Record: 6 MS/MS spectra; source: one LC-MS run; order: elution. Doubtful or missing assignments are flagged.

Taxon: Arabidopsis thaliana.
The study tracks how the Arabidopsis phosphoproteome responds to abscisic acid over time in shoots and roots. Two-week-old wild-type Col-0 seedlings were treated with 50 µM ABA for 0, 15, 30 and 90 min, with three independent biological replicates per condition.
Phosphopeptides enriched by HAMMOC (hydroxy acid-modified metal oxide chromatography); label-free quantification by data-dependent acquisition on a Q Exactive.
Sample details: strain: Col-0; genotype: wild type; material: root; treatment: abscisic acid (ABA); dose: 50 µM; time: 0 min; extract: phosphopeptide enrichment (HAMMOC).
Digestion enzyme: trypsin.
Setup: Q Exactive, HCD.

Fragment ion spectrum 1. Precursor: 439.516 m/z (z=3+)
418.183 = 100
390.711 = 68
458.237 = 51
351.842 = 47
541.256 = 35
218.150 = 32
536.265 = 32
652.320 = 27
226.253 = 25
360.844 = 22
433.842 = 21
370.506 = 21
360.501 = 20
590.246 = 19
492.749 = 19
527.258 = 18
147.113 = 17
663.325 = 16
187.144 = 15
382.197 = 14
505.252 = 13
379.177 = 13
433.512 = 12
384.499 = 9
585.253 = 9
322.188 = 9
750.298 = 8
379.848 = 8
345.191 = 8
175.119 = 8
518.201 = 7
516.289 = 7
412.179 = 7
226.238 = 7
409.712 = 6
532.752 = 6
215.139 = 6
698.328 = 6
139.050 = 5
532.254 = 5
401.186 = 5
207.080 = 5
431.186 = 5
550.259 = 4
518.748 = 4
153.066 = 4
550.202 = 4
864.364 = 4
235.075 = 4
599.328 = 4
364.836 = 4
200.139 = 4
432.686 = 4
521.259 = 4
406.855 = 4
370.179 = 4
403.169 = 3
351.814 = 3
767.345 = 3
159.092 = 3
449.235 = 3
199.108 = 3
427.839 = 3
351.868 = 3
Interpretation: M(+15.99)SS(+79.97)PERWEAK
Confidence: almost certain
Competing matches: none close
Mods: oxidation on M1 and phosphorylation on S3
Molecular formula: C52H82N15O21PS
Share of listed intensity explained: 39%
Order not shown by the fragments: R6-E8
Peaks accounted for:
147.11: y1
159.09: imm W
200.14: y2-H2O
207.08: a2
218.15: y2
235.08: b2
345.19: y5++
406.86: precursor-H3PO4+++
409.71: y6++
418.18: precursor-CH4SO+++
433.51: precursor-H2O+++
433.84: precursor-NH3+++
449.24: y7-H2O++
458.24: y7++
492.75: y8-H3PO4++
536.27: y9-H3PO4++
550.20: b8++
585.25: y9++
698.33: int PERWE

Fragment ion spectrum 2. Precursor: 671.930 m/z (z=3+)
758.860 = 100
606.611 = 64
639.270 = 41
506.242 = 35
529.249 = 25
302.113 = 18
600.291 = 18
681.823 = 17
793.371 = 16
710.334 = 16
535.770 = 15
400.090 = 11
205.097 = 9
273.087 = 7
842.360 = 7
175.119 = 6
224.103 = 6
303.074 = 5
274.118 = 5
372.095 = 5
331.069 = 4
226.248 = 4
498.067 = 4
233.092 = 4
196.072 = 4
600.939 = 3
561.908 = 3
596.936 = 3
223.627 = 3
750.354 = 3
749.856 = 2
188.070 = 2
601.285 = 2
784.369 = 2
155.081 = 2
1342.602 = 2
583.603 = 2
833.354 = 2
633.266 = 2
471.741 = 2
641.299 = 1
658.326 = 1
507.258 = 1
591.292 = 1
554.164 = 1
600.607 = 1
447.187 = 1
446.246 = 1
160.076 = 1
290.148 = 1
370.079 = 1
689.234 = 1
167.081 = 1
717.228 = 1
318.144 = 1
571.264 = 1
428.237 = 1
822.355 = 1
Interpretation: S(+79.97)YS(+79.97)PGYEGAAAAAPDRDR
Confidence: highly likely
Competing matches: none close
Mods: phosphorylation on S1 and phosphorylation on S3
Molecular formula: C78H118N24O35P2
Share of listed intensity explained: 66%
Order not shown by the fragments: S1-Y2, P14-D15
Peaks accounted for:
155.08: int PG
175.12: y1
223.63: y3++
233.09: b2-H3PO4
290.15: y2
303.07: a2
318.14: int PGY
331.07: b2
400.09: b3-H3PO4
428.24: y3-H2O
446.25: y3
447.19: int PGYE
471.74: y9++
498.07: b3
506.24: y15+++
507.26: y10++
535.77: y11++
554.16: b5-H3PO4
561.91: y16+++
591.29: y12-H2O++
600.29: y12++
639.27: precursor-H3PO4+++
641.30: y5-NH3
658.33: y5
681.82: y13++
710.33: y14++
717.23: b6-H3PO4
749.86: y15-H2O++
750.35: y15-H2O++ M+1
758.86: y15++
793.37: y16-H3PO4++
833.35: y16-H2O++
842.36: y16++

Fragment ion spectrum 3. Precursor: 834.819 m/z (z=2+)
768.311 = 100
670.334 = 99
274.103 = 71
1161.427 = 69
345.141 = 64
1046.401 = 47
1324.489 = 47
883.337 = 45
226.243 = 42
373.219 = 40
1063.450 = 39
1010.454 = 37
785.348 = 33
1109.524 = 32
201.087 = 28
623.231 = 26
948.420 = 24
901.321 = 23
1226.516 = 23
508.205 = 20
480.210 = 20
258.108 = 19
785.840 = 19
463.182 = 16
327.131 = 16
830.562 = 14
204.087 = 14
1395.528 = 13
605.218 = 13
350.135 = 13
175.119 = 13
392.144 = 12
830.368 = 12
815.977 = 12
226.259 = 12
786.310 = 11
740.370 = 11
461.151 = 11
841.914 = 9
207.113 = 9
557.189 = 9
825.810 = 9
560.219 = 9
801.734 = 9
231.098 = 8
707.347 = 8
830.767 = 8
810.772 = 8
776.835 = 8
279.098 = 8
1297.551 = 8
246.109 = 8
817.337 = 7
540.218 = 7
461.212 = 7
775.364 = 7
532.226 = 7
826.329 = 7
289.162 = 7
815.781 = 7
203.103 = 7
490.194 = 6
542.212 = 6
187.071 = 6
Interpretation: SGEAYDYDPMS(+79.97)PTR
Confidence: almost certain
Competing matches: none close
Mods: phosphorylation on S11
Molecular formula: C67H98N17O29PS
Share of listed intensity explained: 69%
Order not shown by the fragments: S1-E3, P9-M10, P12-T13
Peaks accounted for:
175.12: y1
187.07: int GE
201.09: int EA
246.11: a3
258.11: int GEA
274.10: b3
279.10: int YD
327.13: b4-H2O
345.14: b4
350.14: int AYD
373.22: y3
480.21: a5
490.19: b5-H2O
508.21: b5
532.23: y9-H3PO4++
540.22: y4
557.19: int YDYD
605.22: b6-H2O
623.23: b6
670.33: y6-H3PO4
768.31: y6
825.81: precursor-H2O++
883.34: y7
901.32: b8
948.42: y8-H3PO4
1046.40: y8
1063.45: y9-H3PO4
1161.43: y9
1226.52: y10-H3PO4
1297.55: y11-H3PO4
1324.49: y10
1395.53: y11

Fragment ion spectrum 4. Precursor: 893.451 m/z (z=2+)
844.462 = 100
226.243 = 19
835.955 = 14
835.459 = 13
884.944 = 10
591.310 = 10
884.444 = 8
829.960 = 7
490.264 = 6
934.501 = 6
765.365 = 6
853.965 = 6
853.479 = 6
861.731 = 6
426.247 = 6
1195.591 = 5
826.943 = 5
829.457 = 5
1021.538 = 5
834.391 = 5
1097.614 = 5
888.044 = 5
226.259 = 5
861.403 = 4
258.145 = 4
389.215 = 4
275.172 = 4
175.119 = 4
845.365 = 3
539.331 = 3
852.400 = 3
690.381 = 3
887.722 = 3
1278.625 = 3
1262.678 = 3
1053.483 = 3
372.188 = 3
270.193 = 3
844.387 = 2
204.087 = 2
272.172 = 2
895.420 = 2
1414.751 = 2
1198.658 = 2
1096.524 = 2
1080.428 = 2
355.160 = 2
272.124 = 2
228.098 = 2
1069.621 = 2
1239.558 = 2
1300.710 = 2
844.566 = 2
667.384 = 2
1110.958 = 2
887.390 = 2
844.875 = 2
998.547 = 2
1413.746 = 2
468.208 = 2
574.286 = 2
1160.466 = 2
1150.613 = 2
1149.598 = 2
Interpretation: RLSS(+79.97)LQSPFVTTNQK
Confidence: more likely than not
Competing matches: RLS(+79.97)SLQSPFVTTNQK (less likely)
Protein match: Transmembrane protein (At2g35470, A0A178VR18)
Protein positions: 57-71
Organism: Arabidopsis thaliana
Peaks accounted for, assuming the first:
258.15: y2-NH3
270.19: b2
275.17: y2
372.19: y3-NH3
389.22: y3
426.25: b4-H3PO4
490.26: y4
539.33: b5-H3PO4
574.29: y5-NH3
591.31: y5
667.38: b6-H3PO4
690.38: y6
765.37: b6
834.39: b7-H2O
844.46: precursor-H3PO4++
852.40: b7
884.44: precursor-H2O++
884.94: precursor-NH3++
934.50: y8
998.55: b9-H3PO4
1021.54: y9
1096.52: b9
1097.61: b10-H3PO4
1149.60: y10
1195.59: b10
1198.66: b11-H3PO4
1262.68: y11
1278.63: b11-H2O
1413.75: b13-H3PO4
1414.75: b13-H3PO4 M+1

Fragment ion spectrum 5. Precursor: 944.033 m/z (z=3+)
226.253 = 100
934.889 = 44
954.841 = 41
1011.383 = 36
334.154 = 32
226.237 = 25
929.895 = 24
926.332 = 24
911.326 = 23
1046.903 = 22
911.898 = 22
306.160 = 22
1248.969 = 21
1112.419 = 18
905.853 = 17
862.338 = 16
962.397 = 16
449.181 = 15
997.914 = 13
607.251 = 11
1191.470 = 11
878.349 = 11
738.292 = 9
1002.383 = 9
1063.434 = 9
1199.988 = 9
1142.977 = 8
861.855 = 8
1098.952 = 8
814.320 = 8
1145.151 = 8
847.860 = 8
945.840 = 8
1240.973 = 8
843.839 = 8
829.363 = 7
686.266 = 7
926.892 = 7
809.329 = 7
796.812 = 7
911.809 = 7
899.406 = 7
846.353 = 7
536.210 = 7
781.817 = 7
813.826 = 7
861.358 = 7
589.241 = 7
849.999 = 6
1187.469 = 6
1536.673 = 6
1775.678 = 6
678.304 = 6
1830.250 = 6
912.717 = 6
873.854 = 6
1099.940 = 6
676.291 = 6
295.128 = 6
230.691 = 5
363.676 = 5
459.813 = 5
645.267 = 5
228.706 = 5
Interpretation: FWDSAMALSPNEDDEDSRSES(+79.97)SM(+15.99)K
Confidence: less likely
Competing matches: FWDSAMALSPNEDDEDSRSESS(+79.97)M(+15.99)K (less likely); FWDSAMALSPNEDDEDS(+79.97)RSESSM(+15.99)K (less likely); FWDSAMALSPNEDDEDSRS(+79.97)ESSM(+15.99)K (less likely)
Peaks accounted for, assuming the first:
306.16: a2
334.15: b2
449.18: b3
536.21: b4
589.24: b5-H2O
607.25: b5
738.29: b6
809.33: b7
862.34: y15-H3PO4++
905.85: y16-H3PO4++
911.33: y15++
945.84: y16-H2O++
954.84: y16++
962.40: y17-H3PO4++
997.91: y18-H3PO4++
1002.38: y17-H2O++
1011.38: y17++
1046.90: y18++
1063.43: y19-H3PO4++
1098.95: y20-H3PO4++
1112.42: y19++
1199.99: y22-H3PO4++
1248.97: y22++

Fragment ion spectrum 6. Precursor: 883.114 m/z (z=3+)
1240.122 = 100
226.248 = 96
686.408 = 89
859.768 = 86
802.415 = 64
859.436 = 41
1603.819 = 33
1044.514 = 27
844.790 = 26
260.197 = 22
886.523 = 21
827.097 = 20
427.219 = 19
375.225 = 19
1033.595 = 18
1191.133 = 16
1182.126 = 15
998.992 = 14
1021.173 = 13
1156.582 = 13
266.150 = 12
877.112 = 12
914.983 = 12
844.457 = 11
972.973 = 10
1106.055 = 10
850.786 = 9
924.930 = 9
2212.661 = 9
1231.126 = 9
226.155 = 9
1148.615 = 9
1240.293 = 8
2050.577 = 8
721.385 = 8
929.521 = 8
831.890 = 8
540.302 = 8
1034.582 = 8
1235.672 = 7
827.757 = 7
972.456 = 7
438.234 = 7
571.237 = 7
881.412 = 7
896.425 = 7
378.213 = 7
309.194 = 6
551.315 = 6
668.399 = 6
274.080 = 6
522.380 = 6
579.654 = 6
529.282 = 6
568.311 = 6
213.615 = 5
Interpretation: APPATLTS(+79.97)PKPPSSSDFSIPTIDLK
Confidence: more likely than not
Competing matches: APPATLT(+79.97)SPKPPSSSDFSIPTIDLK (less likely)
Peaks accounted for, assuming the first:
226.16: int PK
260.20: y2
266.15: b3
375.23: y3
427.22: int PTID
438.23: b5
540.30: int PTIDL
551.32: b6
571.24: int PPSSSD
668.40: y6-H2O
686.41: y6
721.39: b8-H3PO4
802.42: y15++
859.44: y24+++
859.77: y24+++ M+1
877.11: precursor-H2O+++
881.41: b17++
886.52: y8
914.98: y17++
924.93: b18++
972.46: b19-H2O++
1033.60: y9
1044.51: b10
1148.62: y10
1191.13: y23-H3PO4++
1231.13: y23-H2O++
1240.12: y23++
1603.82: y15